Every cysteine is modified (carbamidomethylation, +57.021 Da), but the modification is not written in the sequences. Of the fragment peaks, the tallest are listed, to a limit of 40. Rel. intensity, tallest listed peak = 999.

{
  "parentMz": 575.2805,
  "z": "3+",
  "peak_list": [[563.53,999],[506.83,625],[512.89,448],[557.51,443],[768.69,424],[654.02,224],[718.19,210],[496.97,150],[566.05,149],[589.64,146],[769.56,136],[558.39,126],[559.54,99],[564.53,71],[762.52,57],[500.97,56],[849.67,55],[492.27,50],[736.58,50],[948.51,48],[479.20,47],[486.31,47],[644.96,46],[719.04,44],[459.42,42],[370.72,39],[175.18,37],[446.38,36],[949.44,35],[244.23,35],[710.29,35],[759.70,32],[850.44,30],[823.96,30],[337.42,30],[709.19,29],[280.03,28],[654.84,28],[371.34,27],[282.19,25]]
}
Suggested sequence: STTQELM[+15.9949]EDDRVKR (0.99)
Modifications: oxidation on M7 | Elemental formula: C68H118N22O28S | Calculated monoisotopic mass: 1722.8207 Da | Mass error: -0.6 ppm | Intensity explained: 42% | Backbone bonds with an ion: 7 of 13 | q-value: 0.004 | Organism: Homo sapiens | Residues the ladder does not order: S1-T2, L6-M7, E8-D9, D10-K13
Ion assignments: y12-H2O^3 at 506.83, y12^3 at 512.89, y12^2 at 768.69, y10^2 at 654.02, y11^2 at 718.19, y9^2 at 589.64, y7^2 at 459.42, y1 at 175.18, y5^2 at 337.42

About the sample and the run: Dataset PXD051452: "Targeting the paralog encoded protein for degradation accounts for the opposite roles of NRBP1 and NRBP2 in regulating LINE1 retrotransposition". Sample organism: Homo sapiens. Conditions of this sample: strain: MCF-7; material: cells; extract: immunoprecipitate, in-gel trypsin digest. The peptides come from proteins digested with trypsin. Fragment m/z values are accurate only to about 0.5.